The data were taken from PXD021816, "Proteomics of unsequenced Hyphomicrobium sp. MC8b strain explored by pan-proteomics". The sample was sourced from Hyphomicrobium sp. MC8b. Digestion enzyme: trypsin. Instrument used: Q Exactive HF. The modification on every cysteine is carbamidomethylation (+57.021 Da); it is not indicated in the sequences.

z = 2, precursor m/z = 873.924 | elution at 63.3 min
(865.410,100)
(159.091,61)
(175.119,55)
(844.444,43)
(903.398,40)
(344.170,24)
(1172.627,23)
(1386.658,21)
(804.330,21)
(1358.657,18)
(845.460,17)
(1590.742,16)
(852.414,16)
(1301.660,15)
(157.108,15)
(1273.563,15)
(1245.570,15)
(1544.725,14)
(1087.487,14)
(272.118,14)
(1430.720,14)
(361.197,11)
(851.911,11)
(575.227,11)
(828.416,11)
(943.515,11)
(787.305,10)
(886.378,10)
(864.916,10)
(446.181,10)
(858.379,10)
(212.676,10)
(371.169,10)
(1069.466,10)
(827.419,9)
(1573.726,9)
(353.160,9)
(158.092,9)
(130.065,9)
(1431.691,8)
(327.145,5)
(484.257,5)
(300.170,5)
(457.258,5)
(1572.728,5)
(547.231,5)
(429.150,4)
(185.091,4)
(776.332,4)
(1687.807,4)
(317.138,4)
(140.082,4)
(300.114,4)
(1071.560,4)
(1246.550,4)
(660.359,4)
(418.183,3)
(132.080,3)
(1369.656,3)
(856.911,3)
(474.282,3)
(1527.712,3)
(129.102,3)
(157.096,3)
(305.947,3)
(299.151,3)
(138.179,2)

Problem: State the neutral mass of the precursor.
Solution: Result 1745.833 Da; calc: (m/z − 1.00728) × 2.

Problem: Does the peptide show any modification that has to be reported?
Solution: No.

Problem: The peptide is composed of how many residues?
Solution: It contains 13 residues.

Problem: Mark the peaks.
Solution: 175.119 [y_1] | 361.197 [y_2] | 474.282 [y_3] | 660.359 [y_4] | 844.444 [y_6] | 943.515 [y_7] | 1071.560 [y_8] | 1172.627 [y_9] | 1301.660 [y_10] | 1430.720 [y_11] | 1590.742 [y_12] | 317.138 [b_2] | 446.181 [b_3] | 575.227 [b_4] | 804.330 [b_6] | 903.398 [b_7] | 1087.487 [b_9] | 1273.563 [b_10] | 1386.658 [b_11] | 1572.728 [b_12] | 157.108 [y_1-H2O] | 158.092 [y_1-NH3] | 344.170 [y_2-NH3] | 457.258 [y_3-NH3] | 827.419 [y_6-NH3] | 1573.726 [y_12-NH3] | 300.114 [b_2-NH3] | 429.150 [b_3-NH3] | 787.305 [b_6-NH3] | 886.378 [b_7-NH3] | 1069.466 [b_9-H2O] | 418.183 [a_3] | 547.231 [a_4] | 776.332 [a_6] | 1245.570 [a_10] | 1358.657 [a_11] | 1544.725 [a_12] | 864.916 [precursor-H2O++] | 865.410 [precursor-NH3++] | 157.096 [int(PS-CO)] | 185.091 [int(PS)] | 300.170 [int(WL)] | 353.160 [int(PSW-H2O)] | 371.169 [int(PSW)] | 484.257 [int(PSWL)] | 159.091 [imm W]

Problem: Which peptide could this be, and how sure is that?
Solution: RCEETQVPSWLWR
Probability correct: 0.99
Competing matches: n/a

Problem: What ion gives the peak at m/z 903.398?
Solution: It is b_7 at m/z 903.398: the first 7 residues (RCEETQV), charge 1+.

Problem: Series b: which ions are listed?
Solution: b2, b3, b4, b6, b7, b9, b10, b11 and b12.